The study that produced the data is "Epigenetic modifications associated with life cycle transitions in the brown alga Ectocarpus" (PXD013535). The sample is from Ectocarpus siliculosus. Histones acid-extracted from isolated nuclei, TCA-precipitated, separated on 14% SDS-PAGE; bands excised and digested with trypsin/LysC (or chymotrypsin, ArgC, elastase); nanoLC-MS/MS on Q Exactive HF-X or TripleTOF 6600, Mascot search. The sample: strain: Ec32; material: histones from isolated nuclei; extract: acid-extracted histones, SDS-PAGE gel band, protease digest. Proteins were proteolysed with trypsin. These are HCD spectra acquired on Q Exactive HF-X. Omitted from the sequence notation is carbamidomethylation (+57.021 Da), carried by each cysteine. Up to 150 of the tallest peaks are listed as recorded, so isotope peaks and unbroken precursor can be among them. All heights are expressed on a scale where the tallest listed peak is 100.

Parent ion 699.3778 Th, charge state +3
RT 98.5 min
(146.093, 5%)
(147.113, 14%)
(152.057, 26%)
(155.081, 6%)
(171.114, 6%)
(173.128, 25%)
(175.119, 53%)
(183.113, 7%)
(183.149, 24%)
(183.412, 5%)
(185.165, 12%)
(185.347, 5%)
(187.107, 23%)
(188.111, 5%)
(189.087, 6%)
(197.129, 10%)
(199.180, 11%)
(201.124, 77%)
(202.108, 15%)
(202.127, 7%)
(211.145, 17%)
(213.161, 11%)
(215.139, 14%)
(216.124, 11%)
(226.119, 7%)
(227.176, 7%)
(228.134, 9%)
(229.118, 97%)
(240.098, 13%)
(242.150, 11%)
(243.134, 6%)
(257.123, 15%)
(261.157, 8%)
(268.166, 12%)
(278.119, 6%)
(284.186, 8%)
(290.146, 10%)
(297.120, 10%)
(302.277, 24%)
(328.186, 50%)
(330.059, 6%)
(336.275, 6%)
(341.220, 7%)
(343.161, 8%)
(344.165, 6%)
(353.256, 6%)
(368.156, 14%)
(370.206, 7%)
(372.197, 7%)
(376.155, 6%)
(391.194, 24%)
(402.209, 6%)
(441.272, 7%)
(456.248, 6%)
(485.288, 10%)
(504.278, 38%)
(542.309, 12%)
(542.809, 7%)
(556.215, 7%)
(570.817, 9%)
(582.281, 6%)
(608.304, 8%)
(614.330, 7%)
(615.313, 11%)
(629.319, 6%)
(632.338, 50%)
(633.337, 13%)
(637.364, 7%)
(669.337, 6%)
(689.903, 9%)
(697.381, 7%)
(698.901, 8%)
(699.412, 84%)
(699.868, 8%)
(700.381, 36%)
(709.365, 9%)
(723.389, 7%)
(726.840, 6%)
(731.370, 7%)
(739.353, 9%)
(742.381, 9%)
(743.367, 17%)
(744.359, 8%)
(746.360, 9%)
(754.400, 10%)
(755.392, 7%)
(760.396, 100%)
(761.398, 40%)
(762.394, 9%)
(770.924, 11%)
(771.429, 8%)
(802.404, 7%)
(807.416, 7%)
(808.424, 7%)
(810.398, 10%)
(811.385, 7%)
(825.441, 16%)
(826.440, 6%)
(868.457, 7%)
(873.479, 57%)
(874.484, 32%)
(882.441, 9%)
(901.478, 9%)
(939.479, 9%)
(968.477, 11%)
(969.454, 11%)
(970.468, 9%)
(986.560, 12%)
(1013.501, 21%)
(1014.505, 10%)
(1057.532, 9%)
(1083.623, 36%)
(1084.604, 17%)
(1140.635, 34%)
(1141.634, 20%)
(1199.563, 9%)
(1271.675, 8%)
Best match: DLVLQQGAMGPLLQQLTDR (prob. 99%)
Modified residues: none
Molecular formula: C90H154N26O29S
Bonds covered: 16 of 18
Protein's organism: Ectocarpus siliculosus
Precursor neutral mass: 2095.112 Da
Matched peaks: 175.119: y1, 290.146: y2, 391.194: y3, 504.278: y4, 632.338: y5, 760.396: y6, 873.479: y7, 986.560: y8, 1083.623: y9, 542.309: y9++, 1140.635: y10, 570.817: y10++, 1271.675: y11, 229.118: b2, 328.186: b3, 441.272: b4, 697.381: b6, 754.400: b7, 825.441: b8, 1013.501: b10, 614.330: y5-H2O, 615.313: y5-NH3, 742.381: y6-H2O, 743.367: y6-NH3, 755.392: y14-H2O++, 201.124: a2, 155.081: GP internal, 183.149: PL-CO internal, 185.165: LV-CO internal, 197.129: LT-H2O internal, 199.180: LL-CO internal, 211.145: PL internal, 213.161: LV internal, 215.139: LT internal, 227.176: LL internal, 242.150: LQ internal, 257.123: QQ internal, 268.166: GPL internal, 341.220: VLQ internal, 370.206: LQQ internal, 202.127: a2 iso1, 542.809: y9++ iso1, 633.337: y5 iso1, 761.398: y6 iso1, 826.440: b8 iso1, 874.484: y7 iso1, 1014.505: b10 iso1, 1141.634: y10 iso1